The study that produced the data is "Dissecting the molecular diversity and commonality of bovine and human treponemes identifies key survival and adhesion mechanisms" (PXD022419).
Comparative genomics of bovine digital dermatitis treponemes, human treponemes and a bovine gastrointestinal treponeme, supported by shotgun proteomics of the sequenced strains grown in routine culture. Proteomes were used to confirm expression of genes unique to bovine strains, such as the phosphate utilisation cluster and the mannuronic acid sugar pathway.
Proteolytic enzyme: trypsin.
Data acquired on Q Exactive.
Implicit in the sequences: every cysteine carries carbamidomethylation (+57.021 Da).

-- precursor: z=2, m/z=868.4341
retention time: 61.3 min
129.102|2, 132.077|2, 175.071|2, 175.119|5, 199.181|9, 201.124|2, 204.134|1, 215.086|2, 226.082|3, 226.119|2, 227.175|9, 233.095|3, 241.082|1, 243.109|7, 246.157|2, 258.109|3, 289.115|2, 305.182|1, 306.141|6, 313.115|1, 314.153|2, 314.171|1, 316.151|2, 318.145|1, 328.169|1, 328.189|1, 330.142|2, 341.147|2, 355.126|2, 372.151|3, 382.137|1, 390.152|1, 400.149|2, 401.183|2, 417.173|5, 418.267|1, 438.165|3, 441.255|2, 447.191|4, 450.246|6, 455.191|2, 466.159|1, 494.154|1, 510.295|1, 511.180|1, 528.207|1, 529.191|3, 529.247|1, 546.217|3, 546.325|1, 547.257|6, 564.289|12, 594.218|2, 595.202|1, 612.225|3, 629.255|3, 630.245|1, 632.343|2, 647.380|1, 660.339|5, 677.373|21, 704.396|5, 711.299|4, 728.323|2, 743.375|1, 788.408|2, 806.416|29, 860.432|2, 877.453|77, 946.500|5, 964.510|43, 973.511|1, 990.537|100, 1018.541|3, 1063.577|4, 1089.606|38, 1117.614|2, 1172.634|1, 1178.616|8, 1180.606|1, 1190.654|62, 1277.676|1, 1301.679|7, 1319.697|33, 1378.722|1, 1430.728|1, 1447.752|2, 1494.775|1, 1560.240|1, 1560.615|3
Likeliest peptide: SSNQETVLAEINGFAR (almost certain, 99%)
Modified residues: none; Elemental formula: C73H118N22O27; Share of listed intensity explained: 71%; Cleavages seen: 13 of 15; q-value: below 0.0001; Protein: DNA-directed RNA polymerase subunit beta' (rpoC, A0AAE6M8H3); Location: 982-997; Precursor neutral mass: 1734.854 Da; Order not fixed by the main ion series: G13-F14
Assignments:
y9	990.537
y8	877.453
y11	1190.654
y10	1089.606
y12	1319.697
y7	806.416
y6	677.373
y5	564.289
internal-NQ	243.109
y12-18	1301.679
y4	450.246
b4	417.173
y1	175.119
internal-NQE	372.151
b5	546.217
internal-QE	258.109
b6-18	629.255
b5-17	529.191
b2	175.071
b4-17	400.149
y8-17	860.432
b3	289.115
b7-18	728.323
y2	246.157
internal-TV	201.124
y13	1447.752
y7-18	788.408
internal-SNQ	330.142
internal-LAE	314.171
y11-18	1172.634
y13-17	1430.728
y9-17	973.511
b5-18	528.207